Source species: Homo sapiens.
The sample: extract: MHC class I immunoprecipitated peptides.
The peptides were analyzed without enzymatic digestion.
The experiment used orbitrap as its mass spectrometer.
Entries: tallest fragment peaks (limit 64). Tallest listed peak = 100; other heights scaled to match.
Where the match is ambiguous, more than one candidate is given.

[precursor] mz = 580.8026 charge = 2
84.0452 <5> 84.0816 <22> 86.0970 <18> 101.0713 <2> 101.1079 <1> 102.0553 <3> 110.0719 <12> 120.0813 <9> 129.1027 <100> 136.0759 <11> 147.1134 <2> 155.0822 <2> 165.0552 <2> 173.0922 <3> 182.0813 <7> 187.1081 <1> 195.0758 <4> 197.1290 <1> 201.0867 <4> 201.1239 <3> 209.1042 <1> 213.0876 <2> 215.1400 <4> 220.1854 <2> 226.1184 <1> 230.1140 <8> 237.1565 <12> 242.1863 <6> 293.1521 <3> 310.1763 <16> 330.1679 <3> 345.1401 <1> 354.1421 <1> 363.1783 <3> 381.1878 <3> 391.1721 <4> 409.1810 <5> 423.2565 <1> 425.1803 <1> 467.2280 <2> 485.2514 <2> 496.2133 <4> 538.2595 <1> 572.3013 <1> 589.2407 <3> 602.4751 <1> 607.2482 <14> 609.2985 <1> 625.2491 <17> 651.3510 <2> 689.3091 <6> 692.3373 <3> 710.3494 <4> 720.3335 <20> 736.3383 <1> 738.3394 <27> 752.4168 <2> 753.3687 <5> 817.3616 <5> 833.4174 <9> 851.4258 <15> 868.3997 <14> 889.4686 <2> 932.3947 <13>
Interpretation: EAAHSEILKY (prob. 99%)
Modified residues: none
Chemical formula: C52H81N13O17
Calculated mass: 1159.5873 Da
Explained intensity: 52%
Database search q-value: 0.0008
Protein's organism: Homo sapiens
Precursor neutral mass: 1159.591 Da
Ions assigned:
182.0813  y1
310.1763  y2
423.2565  y3
752.4168  y6
889.4686  y7
201.0867  b2
409.1810  b4
496.2133  b5
625.2491  b6
738.3394  b7
851.4258  b8
293.1521  y2-NH3
391.1721  b4-H2O
607.2482  b6-H2O
720.3335  b7-H2O
833.4174  b8-H2O
102.0553  a1
173.0922  a2
381.1878  a4
710.3494  a7
209.1042  int(AH)
242.1863  int(LK)
330.1679  int(SEI)
354.1421  int(HSE)
84.0452  immonium E-H2O
84.0816  immonium K-NH3
86.0970  immonium L/I
101.1079  immonium K
110.0719  immonium H
136.0759  immonium Y